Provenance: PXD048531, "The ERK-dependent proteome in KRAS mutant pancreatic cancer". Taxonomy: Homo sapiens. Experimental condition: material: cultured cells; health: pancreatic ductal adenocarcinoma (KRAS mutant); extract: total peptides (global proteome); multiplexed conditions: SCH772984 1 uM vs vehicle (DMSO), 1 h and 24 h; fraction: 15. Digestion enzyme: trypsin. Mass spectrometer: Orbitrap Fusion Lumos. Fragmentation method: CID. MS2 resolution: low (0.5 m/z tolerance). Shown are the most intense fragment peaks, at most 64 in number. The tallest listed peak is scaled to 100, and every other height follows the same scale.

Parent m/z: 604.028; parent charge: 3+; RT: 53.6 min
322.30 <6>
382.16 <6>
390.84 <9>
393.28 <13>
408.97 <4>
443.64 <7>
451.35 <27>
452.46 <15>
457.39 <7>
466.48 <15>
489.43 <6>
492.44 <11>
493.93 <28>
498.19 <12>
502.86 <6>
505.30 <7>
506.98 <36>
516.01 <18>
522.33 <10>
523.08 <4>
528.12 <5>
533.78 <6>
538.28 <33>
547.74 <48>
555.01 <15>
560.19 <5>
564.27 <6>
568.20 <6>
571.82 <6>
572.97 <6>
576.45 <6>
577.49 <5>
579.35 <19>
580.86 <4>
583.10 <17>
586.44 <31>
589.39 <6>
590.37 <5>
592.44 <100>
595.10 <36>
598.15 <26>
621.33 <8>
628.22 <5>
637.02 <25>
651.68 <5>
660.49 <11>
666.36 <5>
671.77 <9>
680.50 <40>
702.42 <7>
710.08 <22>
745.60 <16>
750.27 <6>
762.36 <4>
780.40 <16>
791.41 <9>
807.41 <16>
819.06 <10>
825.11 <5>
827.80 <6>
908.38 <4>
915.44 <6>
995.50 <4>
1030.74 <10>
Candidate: [TMTpro]-VQALNTVNQSK[TMTpro]
ID confidence: 98%
Competing matches: nothing close
Mods: a TMTpro tag on the N-terminus and a TMTpro tag on K11 | Elemental formula: C66[13C]14H138N18[15N]4O24 | Share of listed intensity explained: 36% | Bond coverage: 6 of 10 | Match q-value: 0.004 | Protein match: SH3 and PX domain-containing protein 2A (SH3PXD2A, Q5TCZ1) | Location: 933-943 | Precursor neutral mass: 1809.062 Da | Order taken from the database: V1-L4, N5-T6
Fragment assignments: 390.84: y4 2+ | 451.35: y1 | 466.48: b6 2+ | 506.98: b7-H2O 2+ | 516.01: b7 2+ | 538.28: y2 | 547.74: y7 2+ | 572.97: b8 2+ | 598.15: precursor-H2O 3+ | 637.02: b9 2+ | 666.36: y3 | 680.50: b10 2+ | 762.36: y4-H2O | 780.40: y4 | 1030.74: b7